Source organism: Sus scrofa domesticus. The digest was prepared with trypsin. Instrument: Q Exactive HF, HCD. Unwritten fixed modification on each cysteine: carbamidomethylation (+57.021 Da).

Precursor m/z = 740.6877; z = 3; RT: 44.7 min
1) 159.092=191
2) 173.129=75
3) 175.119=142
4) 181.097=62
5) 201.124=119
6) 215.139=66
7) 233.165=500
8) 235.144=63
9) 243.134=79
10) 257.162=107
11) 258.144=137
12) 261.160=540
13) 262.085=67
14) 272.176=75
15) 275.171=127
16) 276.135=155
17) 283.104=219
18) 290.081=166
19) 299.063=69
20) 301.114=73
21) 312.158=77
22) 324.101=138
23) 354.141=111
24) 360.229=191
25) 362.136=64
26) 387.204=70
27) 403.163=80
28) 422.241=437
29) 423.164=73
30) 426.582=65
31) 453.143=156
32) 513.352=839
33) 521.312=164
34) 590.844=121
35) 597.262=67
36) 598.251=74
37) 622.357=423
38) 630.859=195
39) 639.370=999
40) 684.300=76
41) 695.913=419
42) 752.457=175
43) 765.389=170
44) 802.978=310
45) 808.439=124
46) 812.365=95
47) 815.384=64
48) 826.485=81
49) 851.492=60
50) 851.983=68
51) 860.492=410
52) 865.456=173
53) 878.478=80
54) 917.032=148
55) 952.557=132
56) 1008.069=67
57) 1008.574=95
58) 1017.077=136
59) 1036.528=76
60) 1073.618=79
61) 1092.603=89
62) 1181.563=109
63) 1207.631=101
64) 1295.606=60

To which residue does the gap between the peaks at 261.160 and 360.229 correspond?
The gap is 99.069, which matches valine (V), residue mass 99.068.

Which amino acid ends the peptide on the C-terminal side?
The residue is lysine (K).

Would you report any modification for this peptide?
Nope.

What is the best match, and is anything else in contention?
FLVYCEIDGSGNGWTVFQK (prob. 0.99)

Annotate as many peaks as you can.
159.092 imm. W, 233.165 a2, 257.162 y2-H2O, 258.144 y2-NH3, 261.160 b2, 275.171 y2, 360.229 b3, 387.204 int(WTV), 403.163 int(CEI), 422.241 y3, 453.143 int(YCE), 521.312 y4, 622.357 y5, 808.439 y6, 812.365 b6, 865.456 y7, 1036.528 y9, 1295.606 y12